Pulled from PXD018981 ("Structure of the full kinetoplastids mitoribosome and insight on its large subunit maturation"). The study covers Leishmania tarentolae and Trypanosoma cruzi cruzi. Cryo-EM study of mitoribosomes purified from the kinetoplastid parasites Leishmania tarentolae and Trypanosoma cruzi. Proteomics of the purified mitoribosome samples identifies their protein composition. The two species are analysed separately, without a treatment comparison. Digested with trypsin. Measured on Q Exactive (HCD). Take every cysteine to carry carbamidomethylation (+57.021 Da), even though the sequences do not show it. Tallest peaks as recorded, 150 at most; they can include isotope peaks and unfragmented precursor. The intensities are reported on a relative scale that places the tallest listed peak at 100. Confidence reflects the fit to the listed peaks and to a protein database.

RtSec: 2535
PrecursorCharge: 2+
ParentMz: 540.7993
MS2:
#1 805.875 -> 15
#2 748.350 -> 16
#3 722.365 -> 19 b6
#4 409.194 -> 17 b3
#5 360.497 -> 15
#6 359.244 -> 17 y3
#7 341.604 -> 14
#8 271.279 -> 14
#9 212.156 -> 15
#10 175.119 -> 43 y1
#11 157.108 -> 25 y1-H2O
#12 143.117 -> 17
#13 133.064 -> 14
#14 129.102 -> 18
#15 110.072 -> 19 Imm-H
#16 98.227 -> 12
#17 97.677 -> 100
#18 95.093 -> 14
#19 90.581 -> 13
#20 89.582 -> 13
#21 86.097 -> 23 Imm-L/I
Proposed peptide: RHDALELAR (90%)
Calculated monoisotopic mass: 1079.5836 Da; Precursor error: +0.4 ppm; Bond coverage: 3 of 8; Taxon: Leishmania tarentolae; Precursor neutral mass: 1079.584 Da